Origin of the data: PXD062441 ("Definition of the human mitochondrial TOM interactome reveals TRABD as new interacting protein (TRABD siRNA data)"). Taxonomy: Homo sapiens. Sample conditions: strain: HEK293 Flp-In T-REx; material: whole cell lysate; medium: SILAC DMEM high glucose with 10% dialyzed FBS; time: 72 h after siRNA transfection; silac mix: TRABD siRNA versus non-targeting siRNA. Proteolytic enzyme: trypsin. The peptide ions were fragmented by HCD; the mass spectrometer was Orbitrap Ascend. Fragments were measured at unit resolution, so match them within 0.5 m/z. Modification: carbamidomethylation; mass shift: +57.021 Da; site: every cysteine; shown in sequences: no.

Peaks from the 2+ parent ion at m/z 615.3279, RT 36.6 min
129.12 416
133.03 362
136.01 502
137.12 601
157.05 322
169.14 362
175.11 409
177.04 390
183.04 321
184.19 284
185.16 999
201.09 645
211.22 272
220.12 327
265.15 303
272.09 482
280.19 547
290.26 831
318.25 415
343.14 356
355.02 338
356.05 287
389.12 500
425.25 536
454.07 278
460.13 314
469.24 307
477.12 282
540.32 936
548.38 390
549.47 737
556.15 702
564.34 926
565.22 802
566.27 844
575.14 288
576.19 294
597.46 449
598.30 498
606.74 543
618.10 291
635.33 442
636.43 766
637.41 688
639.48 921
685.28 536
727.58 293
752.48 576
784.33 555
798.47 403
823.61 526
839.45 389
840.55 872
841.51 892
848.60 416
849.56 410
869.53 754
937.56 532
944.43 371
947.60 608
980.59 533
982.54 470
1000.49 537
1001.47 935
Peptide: EYNALVAQGVR(+10), 99%
Calculated monoisotopic mass: 1228.6440 Da; Precursor error: -2.2 ppm; Matched intensity: 19%; Bonds covered: 7 of 10; Source protein: Mth938 domain-containing protein (AAMDC, Q9H7C9); Position in protein: 103-113; Neutral mass: 1228.641 Da; Stretches of unproven order: E1-Y2, Q8-V10
Assigned peaks: y(1) (185.16); y(5) (540.32); y(6) (639.48); y(7) (752.48); parent-H2O^2 (606.74); y(9) (937.56); y(8) (823.61); Y immonium (136.01); y(4) (469.24); a(2) (265.15)